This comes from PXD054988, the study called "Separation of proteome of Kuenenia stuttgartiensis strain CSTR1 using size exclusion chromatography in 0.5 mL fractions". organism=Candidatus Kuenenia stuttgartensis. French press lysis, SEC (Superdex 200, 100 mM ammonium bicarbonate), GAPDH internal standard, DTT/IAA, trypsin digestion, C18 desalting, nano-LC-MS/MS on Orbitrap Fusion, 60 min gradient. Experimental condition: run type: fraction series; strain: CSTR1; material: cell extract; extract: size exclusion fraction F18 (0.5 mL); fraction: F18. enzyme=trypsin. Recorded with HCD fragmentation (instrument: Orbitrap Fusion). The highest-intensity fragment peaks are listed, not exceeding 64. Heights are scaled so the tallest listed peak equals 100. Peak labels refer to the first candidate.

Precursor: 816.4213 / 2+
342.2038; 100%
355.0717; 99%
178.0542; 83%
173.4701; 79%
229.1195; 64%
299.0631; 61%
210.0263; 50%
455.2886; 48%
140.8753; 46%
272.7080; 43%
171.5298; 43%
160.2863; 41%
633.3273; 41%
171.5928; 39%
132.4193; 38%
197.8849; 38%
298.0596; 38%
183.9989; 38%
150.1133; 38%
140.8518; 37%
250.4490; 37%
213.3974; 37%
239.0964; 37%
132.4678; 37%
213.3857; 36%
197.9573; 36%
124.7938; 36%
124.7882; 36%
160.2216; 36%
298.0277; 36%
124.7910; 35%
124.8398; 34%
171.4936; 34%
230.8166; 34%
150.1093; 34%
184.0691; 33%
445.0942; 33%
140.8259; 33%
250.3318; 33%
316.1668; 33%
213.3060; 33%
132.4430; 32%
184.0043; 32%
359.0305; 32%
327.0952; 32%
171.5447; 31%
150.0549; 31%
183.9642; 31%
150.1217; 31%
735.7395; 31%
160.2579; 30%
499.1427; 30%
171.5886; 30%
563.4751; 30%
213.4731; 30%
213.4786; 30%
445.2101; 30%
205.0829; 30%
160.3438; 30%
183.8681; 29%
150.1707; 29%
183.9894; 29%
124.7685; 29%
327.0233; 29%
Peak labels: 342.2038 is b3, 229.1195 is b2, 455.2886 is b4, 633.3273 is y6, 205.0829 is y2
Best hit: DILLVADC(cam)VPFALAD
Probability correct: 0.55
Measured neutral mass: 1630.828 Da